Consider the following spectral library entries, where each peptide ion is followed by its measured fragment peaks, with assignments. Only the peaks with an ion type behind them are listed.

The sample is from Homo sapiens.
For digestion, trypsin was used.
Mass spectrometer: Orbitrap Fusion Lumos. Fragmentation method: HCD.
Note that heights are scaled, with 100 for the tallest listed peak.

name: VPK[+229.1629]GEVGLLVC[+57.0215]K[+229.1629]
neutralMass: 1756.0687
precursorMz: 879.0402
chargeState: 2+
mass: [230.169, 829.506, 536.305, 376.276, 918.560, 1009.628, 780.981, 1122.706, 1017.626, 740.451, 635.374, 1221.766, 1203.700, 748.446, 554.388, 896.534, 771.970]
abundance: [100, 86, 23, 23, 20, 17, 17, 17, 16, 15, 14, 13, 11, 10, 9, 9, 7]
annotation: ["tag ion", "y11 2+", "y2", "y1", "y6", "b8", "y10 2+", "b9", "y7", "b5", "y3", "b10", "y9", "y4", "b3", "b7", "y10-H2O 2+"]
Posterior probability: 99%